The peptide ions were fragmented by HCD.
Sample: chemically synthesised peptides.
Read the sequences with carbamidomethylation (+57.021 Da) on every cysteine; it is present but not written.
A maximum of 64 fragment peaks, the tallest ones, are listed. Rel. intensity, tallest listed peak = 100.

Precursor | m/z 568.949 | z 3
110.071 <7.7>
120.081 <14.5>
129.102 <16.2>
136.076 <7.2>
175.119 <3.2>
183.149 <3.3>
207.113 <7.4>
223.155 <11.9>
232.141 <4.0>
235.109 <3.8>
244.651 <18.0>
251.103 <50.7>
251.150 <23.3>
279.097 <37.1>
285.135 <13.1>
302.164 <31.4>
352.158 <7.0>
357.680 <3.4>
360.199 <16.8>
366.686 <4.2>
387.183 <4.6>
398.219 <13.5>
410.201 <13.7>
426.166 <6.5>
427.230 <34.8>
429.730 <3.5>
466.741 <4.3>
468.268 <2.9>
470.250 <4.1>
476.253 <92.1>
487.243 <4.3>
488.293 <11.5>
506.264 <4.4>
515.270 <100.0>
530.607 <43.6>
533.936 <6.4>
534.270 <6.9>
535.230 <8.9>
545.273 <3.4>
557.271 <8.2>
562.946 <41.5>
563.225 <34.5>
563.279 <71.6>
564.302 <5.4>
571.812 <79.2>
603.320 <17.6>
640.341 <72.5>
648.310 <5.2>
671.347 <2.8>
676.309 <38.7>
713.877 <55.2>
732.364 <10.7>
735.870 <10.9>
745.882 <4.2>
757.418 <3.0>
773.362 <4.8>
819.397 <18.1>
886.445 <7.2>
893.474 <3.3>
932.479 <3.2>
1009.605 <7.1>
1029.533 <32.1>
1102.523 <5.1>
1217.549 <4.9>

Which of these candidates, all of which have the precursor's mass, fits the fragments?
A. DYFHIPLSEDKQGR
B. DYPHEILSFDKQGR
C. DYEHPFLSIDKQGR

DYFHIPLSEDKQGR, listed as A.

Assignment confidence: high
Fragment annotation:
175.119	y1 +R
232.141	y2 +G
360.199	y3 +Q
488.293	y4 +K
244.651	y4²⁺
603.320	y5 +D
302.164	y5²⁺
732.364	y6 +E
366.686	y6²⁺
819.397	y7 +S
410.201	y7²⁺
932.479	y8 +L
466.741	y8²⁺
1029.533	y9 +P
515.270	y9²⁺
571.812	y10²⁺ +I
640.341	y11²⁺ +H
427.230	y11³⁺
713.877	y12²⁺ +F
476.253	y12³⁺
530.607	y13³⁺ +Y
279.097	b2 +DY
426.166	b3 +F
563.225	b4 +H
676.309	b5 +I
773.362	b6 +P
387.183	b6²⁺
886.445	b7 +L
487.243	b8²⁺ +S
1102.523	b9 +E
1217.549	b10 +D
357.680	y6-H2O²⁺
506.264	y9-H2O²⁺
251.103	a2
535.230	a4
648.310	a5
562.946	precursor-H2O³⁺
563.279	precursor-NH3³⁺
223.155	internal HI-CO
251.150	internal HI
285.135	internal FH
398.219	internal FHI
110.071	imm. H
120.081	imm. F
136.076	imm. Y